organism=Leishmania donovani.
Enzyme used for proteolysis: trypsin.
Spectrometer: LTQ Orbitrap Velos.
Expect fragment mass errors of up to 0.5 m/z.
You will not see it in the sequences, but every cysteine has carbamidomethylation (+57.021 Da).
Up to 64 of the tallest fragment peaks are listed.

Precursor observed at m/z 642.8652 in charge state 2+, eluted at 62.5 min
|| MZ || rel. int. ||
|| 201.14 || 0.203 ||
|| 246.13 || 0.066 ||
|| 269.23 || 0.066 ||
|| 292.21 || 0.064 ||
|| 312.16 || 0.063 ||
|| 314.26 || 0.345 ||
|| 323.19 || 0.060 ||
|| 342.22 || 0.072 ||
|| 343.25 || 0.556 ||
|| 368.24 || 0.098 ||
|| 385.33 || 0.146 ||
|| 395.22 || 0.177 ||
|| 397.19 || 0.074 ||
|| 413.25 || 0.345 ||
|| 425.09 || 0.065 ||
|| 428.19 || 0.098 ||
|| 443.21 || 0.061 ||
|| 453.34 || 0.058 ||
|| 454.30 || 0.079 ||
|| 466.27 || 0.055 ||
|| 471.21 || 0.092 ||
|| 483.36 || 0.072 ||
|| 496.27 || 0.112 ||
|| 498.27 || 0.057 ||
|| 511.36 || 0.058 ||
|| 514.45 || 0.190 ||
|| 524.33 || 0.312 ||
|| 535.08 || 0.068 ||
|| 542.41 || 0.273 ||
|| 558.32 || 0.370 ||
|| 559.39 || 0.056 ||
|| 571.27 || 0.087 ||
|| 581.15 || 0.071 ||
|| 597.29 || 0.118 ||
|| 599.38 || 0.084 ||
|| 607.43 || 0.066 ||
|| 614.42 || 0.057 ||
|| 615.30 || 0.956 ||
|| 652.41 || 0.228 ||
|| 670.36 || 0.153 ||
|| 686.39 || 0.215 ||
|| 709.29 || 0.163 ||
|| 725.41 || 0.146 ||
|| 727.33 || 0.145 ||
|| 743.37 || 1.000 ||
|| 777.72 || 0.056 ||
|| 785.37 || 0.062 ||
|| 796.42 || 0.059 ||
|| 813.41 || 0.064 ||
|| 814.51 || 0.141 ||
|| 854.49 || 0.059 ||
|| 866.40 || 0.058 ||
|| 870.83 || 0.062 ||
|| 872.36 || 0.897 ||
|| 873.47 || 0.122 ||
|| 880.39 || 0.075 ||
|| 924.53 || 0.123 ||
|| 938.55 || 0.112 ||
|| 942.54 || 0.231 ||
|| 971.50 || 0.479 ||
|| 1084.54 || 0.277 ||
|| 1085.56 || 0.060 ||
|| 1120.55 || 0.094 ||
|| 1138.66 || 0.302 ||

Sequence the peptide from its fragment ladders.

The 2+ precursor at m/z 642.8652 corresponds to a neutral mass of 1283.716 Da.

In the y series, reading runs from the C-terminus and begins at water plus a proton (19.018):
y2 246.13: +227.11 = a gap consistent with A + R, or K/Q + V, or L/I + N
y3 343.25: +97.12 = P
y4 471.21: +127.96 = K/Q
y5 558.32: +87.11 = S
y6 615.30: +56.98 = G
y7 686.39: +71.09 = A
y8 743.37: +56.98 = G
y9 872.36: +128.99 = E
y10 971.50: +99.14 = V
y11 1084.54: +113.04 = L/I
From the last y ion to the whole peptide (MH+): 200.18 = a gap consistent with A + E, or L/I + S, or T + V

With a proton (1.007) as the starting point, the b ladder from the N-terminus reads:
b2 201.14: +200.13 = a gap consistent with A + E, or L/I + S, or T + V
b3 314.26: +113.12 = L/I
b4 413.25: +98.99 = V
b5 542.41: +129.16 = E
b6 599.38: +56.97 = G
b7 670.36: +70.98 = A
b8 727.33: +56.97 = G
b9 814.51: +87.18 = S
b10 942.54: +128.03 = K/Q
b12 1138.66: +196.12 = a gap consistent with P + V
Difference between MH+ less water and the last b ion: 128.05 = K/Q

Between the cleavages of b 1138.66 and y 246.13, by the precursor mass: 99.06 = V

Putting the steps together: <gap 200.13>LVEGAGS(K/Q)PV(K/Q). This is not a full sequence. Leu and Ile weigh the same, so both are written L.

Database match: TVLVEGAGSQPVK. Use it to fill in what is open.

The gap of 200.13 is TV, calculated 200.116.
Calculated mass 1283.709 Da; observed 1283.716 Da.

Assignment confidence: firm
Assigned peaks: 201.14 b2, 246.13 y2, 314.26 b3, 343.25 y3, 385.33 a4, 395.22 b4-H2O, 413.25 b4, 453.34 y4-H2O, 454.30 y4-NH3, 471.21 y4, 524.33 b5-H2O, 542.41 b5, 558.32 y5, 559.39 y5 isotope, 597.29 y6-H2O, 599.38 b6, 615.30 y6, 652.41 b7-H2O, 670.36 b7, 686.39 y7, 709.29 b8-H2O, 725.41 y8-H2O, 727.33 b8, 743.37 y8, 796.42 b9-H2O, 814.51 b9, 854.49 y9-H2O, 872.36 y9, 873.47 y9 isotope, 924.53 b10-H2O, 942.54 b10, 971.50 y10, 1084.54 y11, 1085.56 y11 isotope, 1120.55 b12-H2O, 1138.66 b12